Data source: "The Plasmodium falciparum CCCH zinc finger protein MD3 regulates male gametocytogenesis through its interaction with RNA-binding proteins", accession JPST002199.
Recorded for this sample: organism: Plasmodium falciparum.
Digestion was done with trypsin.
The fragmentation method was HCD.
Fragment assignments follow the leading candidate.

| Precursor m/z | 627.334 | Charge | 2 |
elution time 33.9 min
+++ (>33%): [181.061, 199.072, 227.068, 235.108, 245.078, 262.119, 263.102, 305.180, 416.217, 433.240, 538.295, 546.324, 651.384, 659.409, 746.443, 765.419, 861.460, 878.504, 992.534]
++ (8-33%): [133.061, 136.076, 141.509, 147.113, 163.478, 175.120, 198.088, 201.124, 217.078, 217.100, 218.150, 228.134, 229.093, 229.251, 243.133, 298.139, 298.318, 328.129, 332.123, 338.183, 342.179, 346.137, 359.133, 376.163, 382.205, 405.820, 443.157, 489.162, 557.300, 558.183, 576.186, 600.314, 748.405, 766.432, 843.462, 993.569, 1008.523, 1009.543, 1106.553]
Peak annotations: 136.08 [Imm-Y], 175.12 [y(1)], 262.12 [b(2)], 338.18 [y(2)], 342.18 [internal NNL], 359.13 [b(3)-NH3], 376.16 [b(3)], 538.30 [y(4)], 651.38 [y(5)], 748.41 [y(6)-NH3], 765.42 [y(6)], 878.50 [y(7)], 992.53 [y(8)]
Peptide call: FNNLNISLYR
P(correct): 0.99
Molecular formula: C57H88N16O16 | Bonds covered: 7 of 9 | Neutral mass: 1252.653 Da
Apparently also in the isolation window: EDFDSLLQSAK, 2+, precursor 626.80. Ions: 147.11 [y(1)], 218.15 [y(2)], 245.08 [b(2)], 305.18 [y(3)], 433.24 [y(4)], 546.32 [y(5)], 659.41 [y(6)], 746.44 [y(7)]